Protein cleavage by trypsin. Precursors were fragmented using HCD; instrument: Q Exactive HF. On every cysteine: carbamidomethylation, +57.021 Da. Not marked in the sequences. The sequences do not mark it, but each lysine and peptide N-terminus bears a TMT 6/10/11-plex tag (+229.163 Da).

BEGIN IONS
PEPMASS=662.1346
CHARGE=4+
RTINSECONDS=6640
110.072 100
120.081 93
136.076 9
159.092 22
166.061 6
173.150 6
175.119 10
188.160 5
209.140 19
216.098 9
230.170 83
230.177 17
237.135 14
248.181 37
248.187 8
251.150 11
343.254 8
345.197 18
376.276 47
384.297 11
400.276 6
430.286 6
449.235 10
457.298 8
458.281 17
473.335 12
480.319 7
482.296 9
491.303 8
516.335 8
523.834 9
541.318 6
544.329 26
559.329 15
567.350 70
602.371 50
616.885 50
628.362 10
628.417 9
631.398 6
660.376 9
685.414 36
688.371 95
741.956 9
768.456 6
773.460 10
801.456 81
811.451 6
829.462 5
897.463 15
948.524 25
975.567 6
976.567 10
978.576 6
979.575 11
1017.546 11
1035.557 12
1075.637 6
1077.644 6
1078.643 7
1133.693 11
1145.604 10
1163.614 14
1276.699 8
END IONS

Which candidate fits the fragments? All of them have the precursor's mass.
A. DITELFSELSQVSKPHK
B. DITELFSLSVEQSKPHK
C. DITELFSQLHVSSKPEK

C, DITELFSQLHVSSKPEK. Series b and y, matched ions: 9 for A, 9 for B and 19 for C.

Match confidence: very strong, 99%
Marked peaks:
110.07  imm. H
120.08  imm. F
209.14  int(HV-CO)
216.10  int(SQ)
230.17  cleaved tag
237.14  int(HV)
251.15  int(LH)
345.20  b1
376.28  y1
430.29  a2
458.28  b2
480.32  y4++
523.83  y5++
541.32  b3-H2O
559.33  b3
567.35  y6++
602.37  y3
616.89  y7++
631.40  int(VSSK)
660.38  a4
685.41  y8++
688.37  b4
741.96  y9++
773.46  a5
801.46  b5
948.52  b6
979.58  y13++
1017.55  b7-H2O
1035.56  b7
1133.69  y6
1145.60  b8-H2O
1163.61  b8
1276.70  b9